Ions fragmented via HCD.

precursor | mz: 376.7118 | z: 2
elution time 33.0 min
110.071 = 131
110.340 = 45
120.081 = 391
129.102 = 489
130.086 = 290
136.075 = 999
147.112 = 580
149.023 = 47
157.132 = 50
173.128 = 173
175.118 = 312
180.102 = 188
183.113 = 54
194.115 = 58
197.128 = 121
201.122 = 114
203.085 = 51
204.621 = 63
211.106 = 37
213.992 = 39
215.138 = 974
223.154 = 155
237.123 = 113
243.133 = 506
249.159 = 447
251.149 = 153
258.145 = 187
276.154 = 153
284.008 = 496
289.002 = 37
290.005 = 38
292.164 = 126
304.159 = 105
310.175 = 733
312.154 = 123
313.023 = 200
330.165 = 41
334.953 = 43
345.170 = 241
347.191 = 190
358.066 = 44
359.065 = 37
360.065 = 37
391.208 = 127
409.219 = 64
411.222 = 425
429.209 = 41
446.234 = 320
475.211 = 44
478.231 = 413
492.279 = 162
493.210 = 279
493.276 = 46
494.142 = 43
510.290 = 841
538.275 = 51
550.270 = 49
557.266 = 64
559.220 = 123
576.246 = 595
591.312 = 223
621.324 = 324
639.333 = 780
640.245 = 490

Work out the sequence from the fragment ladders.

Given a precursor m/z of 376.7118 and a charge of 2+, the neutral mass equals 751.409 Da.

In the y series, reading runs from the C-terminus and begins at water plus a proton (19.018):
y1 147.112: +128.094 = K
y2 310.175: +163.063 = Y
y3 411.222: +101.047 = T
y4 510.290: +99.068 = V
y5 639.333: +129.043 = E
From the final y ion to the whole peptide (MH+): 113.08 = L/I

The matched peptide reads LEVTYK and has a calculated mass of 751.412 Da. These steps cannot tell L from I.

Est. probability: 0.99
What each peak is: y1-H2O = 129.10, y1-NH3 = 130.09, imm Y = 136.08, y1 = 147.11, internal-VT-CO = 173.13, internal-VT-H2O = 183.11, internal-VT = 201.12, a2 = 215.14, b2 = 243.13, y2-H2O = 292.16, y2 = 310.18, internal-EVT-H2O = 312.15, internal-EVT = 330.17, y3 = 411.22, y4-H2O = 492.28, y4 = 510.29, y5-H2O = 621.32, y5 = 639.33